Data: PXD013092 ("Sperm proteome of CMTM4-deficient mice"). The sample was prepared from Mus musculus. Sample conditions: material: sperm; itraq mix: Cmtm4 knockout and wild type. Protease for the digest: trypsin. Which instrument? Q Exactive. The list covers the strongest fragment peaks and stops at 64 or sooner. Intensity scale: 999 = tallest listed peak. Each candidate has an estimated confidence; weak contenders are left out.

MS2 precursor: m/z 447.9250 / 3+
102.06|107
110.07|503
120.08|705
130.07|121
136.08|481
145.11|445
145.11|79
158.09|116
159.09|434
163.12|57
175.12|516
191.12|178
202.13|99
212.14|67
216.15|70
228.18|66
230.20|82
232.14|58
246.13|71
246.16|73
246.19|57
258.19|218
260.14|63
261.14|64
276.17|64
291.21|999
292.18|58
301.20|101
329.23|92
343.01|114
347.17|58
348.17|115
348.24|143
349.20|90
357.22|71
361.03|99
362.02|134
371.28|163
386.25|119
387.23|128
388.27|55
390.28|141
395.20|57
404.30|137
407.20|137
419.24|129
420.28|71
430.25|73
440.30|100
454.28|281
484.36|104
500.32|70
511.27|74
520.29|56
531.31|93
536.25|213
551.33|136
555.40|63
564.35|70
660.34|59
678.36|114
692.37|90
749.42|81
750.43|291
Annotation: y1 +R 175.12, y4 +AQH 511.27, b1 +[+144.1021]-L 258.19, b2 +L 371.28, b3 +L 484.36, b4 +A 555.40, y1-NH3 158.09, a1 230.20, imm(E) 102.06, imm(H) 110.07, imm(F) 120.08, whole tag 145.11
Best hit: [+144.1021]-LLLAEFAQHR
Confidence: 0.65
Could also be: [+144.1021]-LLRAC[+57.0215]EYK[+144.1021] via the M+1 peak - 0.05; something else - 0.30
More than one sequence is compatible with the scan.